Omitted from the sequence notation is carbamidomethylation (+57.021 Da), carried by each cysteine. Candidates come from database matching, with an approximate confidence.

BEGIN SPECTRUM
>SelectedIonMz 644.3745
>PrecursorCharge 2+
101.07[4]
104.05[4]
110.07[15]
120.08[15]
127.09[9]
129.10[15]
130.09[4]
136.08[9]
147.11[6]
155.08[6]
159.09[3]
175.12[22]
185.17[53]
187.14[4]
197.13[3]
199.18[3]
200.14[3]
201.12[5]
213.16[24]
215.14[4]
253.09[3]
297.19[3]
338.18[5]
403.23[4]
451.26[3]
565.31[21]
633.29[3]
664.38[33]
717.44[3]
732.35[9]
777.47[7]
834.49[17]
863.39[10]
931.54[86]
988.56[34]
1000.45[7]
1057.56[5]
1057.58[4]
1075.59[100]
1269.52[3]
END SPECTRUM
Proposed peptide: VLSGPGLVNLYR
P(correct): 0.99
Modified residues: none | Calculated mass: 1286.7347 Da | Explained intensity: 77% | Cleavages seen: 10 of 11 | Residues the ladder does not order: V1-L2
Explained peaks: 175.12 is y1 +R, 338.18 is y2 +Y, 451.26 is y3 +L, 565.31 is y4 +N, 664.38 is y5 +V, 777.47 is y6 +L, 834.49 is y7 +G, 931.54 is y8 +P, 988.56 is y9 +G, 1075.59 is y10 +S, 213.16 is b2 +VL, 1057.58 is y10-H2O, 185.17 is a2, 127.09 is int. GP-CO, 155.08 is int. GP, 201.12 is int. LS, 136.08 is imm(Y)

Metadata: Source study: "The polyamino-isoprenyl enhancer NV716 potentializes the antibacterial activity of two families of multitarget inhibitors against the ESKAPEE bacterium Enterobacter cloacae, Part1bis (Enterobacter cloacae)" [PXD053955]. The sample under study is from Enterobacter cloacae. Sample details: strain: ATCC 23355; material: cell lysate; extract: streptavidin enrichment of click-labelled proteins. The peptides come from proteins digested with trypsin. Measurements were performed with Q Exactive Plus as the instrument. Charge deconvolution was applied to those fragments whose charge was readable.